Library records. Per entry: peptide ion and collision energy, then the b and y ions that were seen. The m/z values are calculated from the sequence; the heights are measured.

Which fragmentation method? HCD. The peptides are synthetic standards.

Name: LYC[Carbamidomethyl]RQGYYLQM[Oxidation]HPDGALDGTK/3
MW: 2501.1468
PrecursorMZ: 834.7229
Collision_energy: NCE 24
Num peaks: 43
147.113 15 y1
248.160 6 y2
305.182 61 y3
420.209 7 y4
437.219 6 y9++
471.219 3 b7++
505.749 12 y10++
533.293 3 y5
552.750 5 b8++
579.266 12 y11++
593.286 3 b4
604.330 2 y6
609.292 4 b9++
643.296 4 y12++
661.352 17 y7
673.322 15 b10++
699.838 11 y13++
721.345 5 b5
746.839 13 b11++
776.378 6 y8
778.366 3 b6
781.369 7 y14++
815.369 59 b12++
862.901 3 y15++
873.431 100 y9
921.409 21 b14++
941.430 9 b7
949.919 2 b15++
955.441 3 y17++
985.438 5 b16++
1010.490 18 y10
1041.980 9 b17++
1099.493 55 b18++
1104.493 11 b8
1113.507 3 y19++
1128.004 7 b19++
1157.526 10 y11
1178.528 11 b20++
1217.577 11 b9
1285.584 3 y12
1345.636 8 b10
1492.671 8 b11
1629.730 3 b12

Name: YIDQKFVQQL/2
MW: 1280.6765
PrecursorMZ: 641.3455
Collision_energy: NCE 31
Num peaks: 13
132.102 29 y1
260.160 45 y2
277.155 77 b2
388.219 12 y3
392.182 22 b3
511.769 17 b8++
648.335 20 b5
762.451 31 y6
795.404 53 b6
890.509 22 y7
894.472 48 b7
1005.536 100 y8
1022.531 30 b8

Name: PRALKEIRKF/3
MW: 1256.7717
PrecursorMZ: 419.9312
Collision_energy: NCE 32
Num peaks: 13
166.086 100 y1
254.161 37 b2
283.692 11 b5++
294.181 16 y2
325.198 44 b3
348.214 24 b6++
410.756 15 y6++
438.282 58 b4
450.282 28 y3
546.854 19 b9++
563.366 79 y4
566.377 22 b5
692.409 73 y5

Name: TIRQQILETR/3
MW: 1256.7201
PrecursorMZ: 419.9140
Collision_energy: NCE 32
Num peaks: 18
175.119 18 y1
215.139 10 b2
250.153 4 b4++
259.650 1 y4++
276.167 71 y2
314.182 7 b5++
370.724 1 b6++
371.240 9 b3
405.209 46 y3
499.299 16 b4
518.293 100 y4
522.301 49 y8++
578.844 16 y9++
627.357 57 b5
631.377 14 y5
740.441 12 b6
759.436 2 y6
887.495 3 y7

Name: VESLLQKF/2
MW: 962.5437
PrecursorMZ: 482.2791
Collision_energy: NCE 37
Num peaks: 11
166.086 12 y1
229.118 87 b2
294.181 100 y2
316.150 25 b3
422.240 23 y3
429.234 3 b4
535.324 23 y4
542.318 1 b5
648.408 5 y5
735.440 19 y6
864.483 8 y7

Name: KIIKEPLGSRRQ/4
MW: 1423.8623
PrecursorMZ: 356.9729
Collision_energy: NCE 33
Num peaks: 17
147.076 2 y1
242.186 10 b2
271.828 15 y7+++
302.170 24 y5++
303.178 3 y2
306.708 1 b5++
355.270 6 b3
357.540 2 y9+++
358.712 32 y6++
395.235 1 y10+++
407.238 100 y7++
432.930 1 y11+++
471.759 17 y8++
483.365 1 b4
535.807 26 y9++
592.349 8 y10++
603.332 1 y5

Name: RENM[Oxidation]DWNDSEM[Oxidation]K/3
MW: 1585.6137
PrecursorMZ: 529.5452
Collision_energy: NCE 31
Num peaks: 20
147.113 7 y1
274.118 20 b4++
286.151 5 b2
294.148 19 y2
331.632 7 b5++
400.194 28 b3
423.191 4 y3
424.671 7 b6++
463.190 2 y7++
481.693 3 b7++
510.223 24 y4
539.206 3 b8++
547.229 21 b4
625.250 38 y5
662.256 100 b5
739.293 53 y6
848.336 11 b6
925.372 7 y7
962.378 1 b7
1040.399 1 y8

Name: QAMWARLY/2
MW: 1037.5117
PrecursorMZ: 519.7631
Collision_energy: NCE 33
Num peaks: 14
182.081 67 y1
200.103 14 b2
295.165 5 y2
331.143 10 b3
354.695 5 y5++
420.215 7 y6++
429.226 10 b7++
451.266 20 y3
522.303 92 y4
708.383 100 y5
744.361 5 b6
839.423 92 y6
857.445 9 b7
910.460 19 y7

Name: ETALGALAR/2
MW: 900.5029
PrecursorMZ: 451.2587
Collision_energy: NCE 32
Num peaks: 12
175.119 20 y1
231.098 5 b2
246.156 3 y2
300.695 3 y6++
302.135 6 b3
359.240 9 y3
415.219 2 b4
430.277 11 y4
487.299 100 y5
600.383 28 y6
671.420 32 y7
772.468 3 y8

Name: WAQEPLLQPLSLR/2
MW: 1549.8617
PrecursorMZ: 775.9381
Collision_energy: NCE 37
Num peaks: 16
175.119 9 y1
258.124 9 b2
288.203 3 y2
375.235 5 y3
386.182 13 b3
488.319 1 y4
515.225 3 b4
518.829 3 y9++
585.372 41 y5
713.430 16 y6
826.515 16 y7
939.599 7 y8
1036.651 100 y9
1165.694 17 y10
1293.753 6 y11
1364.790 5 y12

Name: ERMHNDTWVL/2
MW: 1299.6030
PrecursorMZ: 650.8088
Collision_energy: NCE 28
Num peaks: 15
132.102 5 y1
231.170 20 y2
286.151 10 b2
392.164 26 b6++
417.191 2 b3
417.250 2 y3
442.688 75 b7++
535.727 100 b8++
554.250 15 b4
585.261 38 b9++
668.293 6 b5
783.320 27 b6
884.368 71 b7
1070.447 56 b8
1169.516 7 b9